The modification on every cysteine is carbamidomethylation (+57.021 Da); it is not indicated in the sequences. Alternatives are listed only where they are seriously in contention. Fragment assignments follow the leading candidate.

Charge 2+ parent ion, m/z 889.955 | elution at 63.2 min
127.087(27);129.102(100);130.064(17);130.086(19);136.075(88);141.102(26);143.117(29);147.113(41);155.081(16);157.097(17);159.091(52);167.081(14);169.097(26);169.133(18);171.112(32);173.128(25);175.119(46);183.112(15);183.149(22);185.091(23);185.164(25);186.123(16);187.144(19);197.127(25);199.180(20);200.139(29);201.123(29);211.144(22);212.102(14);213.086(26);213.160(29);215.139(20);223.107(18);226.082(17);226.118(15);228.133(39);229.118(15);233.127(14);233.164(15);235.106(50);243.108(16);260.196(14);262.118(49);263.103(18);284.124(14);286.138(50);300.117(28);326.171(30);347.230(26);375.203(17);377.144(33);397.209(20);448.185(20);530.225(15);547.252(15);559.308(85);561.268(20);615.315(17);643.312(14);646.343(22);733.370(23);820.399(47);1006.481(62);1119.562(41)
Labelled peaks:
y1 147.113
y2 260.196
y3 347.230
y5 559.308
y6 646.343
y7 733.370
y8 820.399
y9 1006.481
y10 1119.562
b2 171.112
b3 286.138
b5 547.252
y1-18 129.102
y1-17 130.086
b5-17 530.225
b6-17 643.312
a2 143.117
internal SPD 300.117
internal FNI 375.203
internal DFN 377.144
internal WSSS 448.185
immonium W 159.091
Best hit: AVDFNIIWSSSPDSLK, 85%; else something else, 15%
Matched intensity: 43% | Bond coverage: 12 of 15 | Neutral mass: 1777.895 Da

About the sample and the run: Enzymatic digestion was performed using trypsin. The fragmentation method was HCD.